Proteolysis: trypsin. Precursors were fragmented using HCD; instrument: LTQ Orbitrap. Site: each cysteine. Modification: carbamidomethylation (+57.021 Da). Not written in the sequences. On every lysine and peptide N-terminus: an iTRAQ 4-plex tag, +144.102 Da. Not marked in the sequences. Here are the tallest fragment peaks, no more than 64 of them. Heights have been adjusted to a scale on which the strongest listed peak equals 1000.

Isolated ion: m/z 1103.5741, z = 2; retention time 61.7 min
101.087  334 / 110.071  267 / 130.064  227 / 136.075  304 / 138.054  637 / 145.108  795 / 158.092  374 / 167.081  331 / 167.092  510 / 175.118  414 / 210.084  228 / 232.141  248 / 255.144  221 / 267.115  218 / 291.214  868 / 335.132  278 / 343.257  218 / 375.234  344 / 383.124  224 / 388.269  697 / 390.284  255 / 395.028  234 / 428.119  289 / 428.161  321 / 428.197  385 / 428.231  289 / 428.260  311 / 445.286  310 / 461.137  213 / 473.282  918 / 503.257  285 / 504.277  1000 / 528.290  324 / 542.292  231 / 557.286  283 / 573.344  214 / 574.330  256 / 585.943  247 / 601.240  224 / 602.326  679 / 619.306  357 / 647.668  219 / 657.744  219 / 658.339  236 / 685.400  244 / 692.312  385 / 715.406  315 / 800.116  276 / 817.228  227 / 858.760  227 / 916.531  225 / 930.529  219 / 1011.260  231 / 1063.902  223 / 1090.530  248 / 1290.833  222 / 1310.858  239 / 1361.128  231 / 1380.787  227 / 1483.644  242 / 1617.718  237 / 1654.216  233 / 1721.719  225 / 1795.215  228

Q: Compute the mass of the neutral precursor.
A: Computed: 2205.134 Da. Method: (m/z − 1.00728) × 2.

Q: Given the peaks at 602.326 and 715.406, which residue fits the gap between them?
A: The gap comes to 113.080. The residue that fits is leucine or isoleucine (L/I), residue mass 113.084.

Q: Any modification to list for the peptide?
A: No, none to report.

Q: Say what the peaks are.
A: tag ion (145.108) | y1-NH3 (158.092) | y1 (175.118) | b1 (232.141) | y3 (375.234) | a3 (445.286) | b3 (473.282) | internal DKD (503.257) | y4 (504.277) | a4 (574.330) | b4 (602.326) | y5 (619.306) | b5 (715.406)

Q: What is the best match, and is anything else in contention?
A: {"SIQEIQELDKDDESLR": "99%"}

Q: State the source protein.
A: Rho GDP-dissociation inhibitor 1 (ARHGDIA, P52565), residues 34 to 49.